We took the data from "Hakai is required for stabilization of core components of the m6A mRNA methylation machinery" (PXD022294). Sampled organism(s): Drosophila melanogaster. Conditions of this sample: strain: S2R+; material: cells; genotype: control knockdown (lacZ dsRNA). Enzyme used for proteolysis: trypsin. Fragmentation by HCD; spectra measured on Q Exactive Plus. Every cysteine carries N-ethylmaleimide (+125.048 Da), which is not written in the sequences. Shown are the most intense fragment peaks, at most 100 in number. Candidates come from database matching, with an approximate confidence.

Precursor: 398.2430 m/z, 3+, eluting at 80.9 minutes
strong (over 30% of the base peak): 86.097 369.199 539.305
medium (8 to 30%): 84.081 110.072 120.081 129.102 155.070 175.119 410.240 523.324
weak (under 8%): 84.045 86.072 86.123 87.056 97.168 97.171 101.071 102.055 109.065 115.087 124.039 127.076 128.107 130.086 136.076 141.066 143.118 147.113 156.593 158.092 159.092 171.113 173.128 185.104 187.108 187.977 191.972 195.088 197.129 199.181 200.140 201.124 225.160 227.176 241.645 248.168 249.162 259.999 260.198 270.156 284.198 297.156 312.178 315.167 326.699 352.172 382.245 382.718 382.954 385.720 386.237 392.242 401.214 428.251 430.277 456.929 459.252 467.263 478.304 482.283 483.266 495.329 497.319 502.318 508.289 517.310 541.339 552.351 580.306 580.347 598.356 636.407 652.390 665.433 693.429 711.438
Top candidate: EGKLILGIGHR
How sure: 99%
Modified residues: none
Precursor error: -1.4 ppm
Backbone bonds with an ion: 8 of 10
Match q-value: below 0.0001
Assignments:
84.045  Imm-E-H2O
84.081  Imm-K-NH3
86.097  Imm-L/I
102.055  a1
110.072  Imm-H
143.118  internal LG-CO
156.593  y2²⁺
158.092  y1-NH3
171.113  internal LG
175.119  y1
185.104  y3²⁺
195.088  internal GH
199.181  internal LI-CO
227.176  internal LI
241.645  y4²⁺
270.156  y5²⁺
284.198  internal ILG
297.156  b3-H2O
312.178  y2
315.167  b3
326.699  y6²⁺
352.172  y3-NH3
369.199  y3
392.242  precursor-H2O³⁺
410.240  b4-H2O
428.251  b4
482.283  y4
523.324  b5-H2O
539.305  y5
541.339  b5
636.407  b6-H2O
652.390  y6
693.429  b7-H2O
711.438  b7